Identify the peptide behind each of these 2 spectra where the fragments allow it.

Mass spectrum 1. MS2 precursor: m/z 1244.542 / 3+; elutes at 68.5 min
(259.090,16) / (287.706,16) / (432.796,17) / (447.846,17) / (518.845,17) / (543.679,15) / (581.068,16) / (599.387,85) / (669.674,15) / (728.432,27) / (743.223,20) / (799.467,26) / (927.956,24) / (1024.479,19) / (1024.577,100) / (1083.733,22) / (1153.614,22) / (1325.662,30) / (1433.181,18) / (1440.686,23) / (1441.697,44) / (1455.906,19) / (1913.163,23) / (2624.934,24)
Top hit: QQDKEEEEEEEAAGASEENSADGDEPQAEPTILR with an M+1 precursor, toss-up
Fragment annotation:
m/z 1024.577: y9
m/z 599.387: y5
m/z 1441.697: y13 13C
m/z 1325.662: y12
m/z 728.432: y6
m/z 799.467: y7
m/z 1440.686: y13
m/z 1153.614: y10
m/z 259.090: int. EE

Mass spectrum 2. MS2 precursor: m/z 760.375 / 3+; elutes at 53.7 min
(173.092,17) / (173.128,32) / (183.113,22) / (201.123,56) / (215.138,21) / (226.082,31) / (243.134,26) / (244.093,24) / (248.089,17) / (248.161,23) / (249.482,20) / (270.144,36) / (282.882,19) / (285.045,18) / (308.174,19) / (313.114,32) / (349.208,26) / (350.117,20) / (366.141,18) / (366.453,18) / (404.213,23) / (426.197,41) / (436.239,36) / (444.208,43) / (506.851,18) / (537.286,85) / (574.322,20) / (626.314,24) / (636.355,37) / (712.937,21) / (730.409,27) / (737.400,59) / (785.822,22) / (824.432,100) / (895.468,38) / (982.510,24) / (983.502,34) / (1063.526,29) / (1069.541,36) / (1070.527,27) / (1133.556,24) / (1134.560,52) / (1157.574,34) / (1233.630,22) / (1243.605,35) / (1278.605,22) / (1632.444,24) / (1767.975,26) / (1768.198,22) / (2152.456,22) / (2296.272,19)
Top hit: ISSSSLSSSSLSSSSASTVTSTTK, near certain
Modified residues: none
Chemical formula: C90H159N25O43
Theoretical neutral mass: 2278.1024 Da
Backbone bonds with an ion: 12 of 23
Residues whose order the peaks leave open: I1-S2, S3-L11, T23-K24
Fragment annotation:
m/z 824.432: y8
m/z 537.286: y5
m/z 737.400: y7
m/z 201.123: b2
m/z 444.208: b5-H2O
m/z 895.468: y9
m/z 636.355: y6
m/z 436.239: y4
m/z 1069.541: y11
m/z 270.144: b3-H2O
m/z 1243.605: y13
m/z 173.128: a2
m/z 349.208: y3
m/z 982.510: y10
m/z 404.213: y8-NH3^2+
m/z 248.161: y2
m/z 183.113: b2-H2O

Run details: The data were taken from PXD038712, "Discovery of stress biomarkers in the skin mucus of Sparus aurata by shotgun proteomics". The analysed material came from Sparus aurata. Experimental condition: material: skin mucus; treatment: hypoxia. Proteins were digested with trypsin. Instrument of acquisition: Q Exactive.